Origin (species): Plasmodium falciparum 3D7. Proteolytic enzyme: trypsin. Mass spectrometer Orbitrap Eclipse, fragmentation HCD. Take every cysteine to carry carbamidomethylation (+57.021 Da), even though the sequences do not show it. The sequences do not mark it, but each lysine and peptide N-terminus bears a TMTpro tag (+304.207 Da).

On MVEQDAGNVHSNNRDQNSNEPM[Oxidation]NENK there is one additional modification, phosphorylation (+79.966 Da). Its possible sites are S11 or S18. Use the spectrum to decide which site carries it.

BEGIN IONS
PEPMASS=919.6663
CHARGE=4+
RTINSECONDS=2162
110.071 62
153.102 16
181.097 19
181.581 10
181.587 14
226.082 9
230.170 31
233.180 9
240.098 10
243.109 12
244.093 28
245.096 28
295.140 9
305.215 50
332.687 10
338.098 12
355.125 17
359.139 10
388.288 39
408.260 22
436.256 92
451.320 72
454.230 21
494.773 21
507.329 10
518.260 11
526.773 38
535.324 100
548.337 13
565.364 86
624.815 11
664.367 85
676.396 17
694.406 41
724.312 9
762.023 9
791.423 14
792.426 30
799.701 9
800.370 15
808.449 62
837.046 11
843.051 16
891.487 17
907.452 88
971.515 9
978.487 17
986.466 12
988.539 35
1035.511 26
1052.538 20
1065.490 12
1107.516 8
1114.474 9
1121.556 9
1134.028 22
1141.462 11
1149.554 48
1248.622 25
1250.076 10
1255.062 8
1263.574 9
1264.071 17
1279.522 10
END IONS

Localized to S18: MVEQDAGNVHSNNRDQNS[Phospho]NEPM[Oxidation]NENK. b15(2+) at 986.466 and b17(2+) at 1107.516 will fit S18 but will not fit S11.

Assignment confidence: 0.95
Other candidates: MVEQDAGNVHS[Phospho]NNRDQNSNEPM[Oxidation]NENK (confidence 0.05)
Fragment ions under the best match:
* 110.071 = immonium H
* 243.109 = internal QN
* 244.093 = internal QD
* 245.096 = internal PM[Oxidation]
* 305.215 = cleaved tag
* 359.139 = internal PM[Oxidation]N
* 408.260 = a1
* 436.256 = b1
* 451.320 = y1
* 494.773 = y6-CH4SO(2+)
* 507.329 = a2
* 518.260 = y6-NH3(2+)
* 526.773 = y6(2+)
* 535.324 = b2
* 548.337 = y2-NH3
* 565.364 = y2
* 664.367 = b3
* 676.396 = y3-H2O
* 694.406 = y3
* 791.423 = y4-NH3
* 792.426 = b4
* 808.449 = y4
* 891.487 = y5-CH4SO
* 907.452 = b5
* 978.487 = b6
* 986.466 = b15(2+)
* 988.539 = y6-CH4SO
* 1035.511 = b7
* 1052.538 = y6
* 1107.516 = b17(2+)
* 1121.556 = a8
* 1149.554 = b8
* 1248.622 = b9
* 1263.574 = b20-H3PO4(2+)
* 1264.071 = b20-H3PO4(2+)+i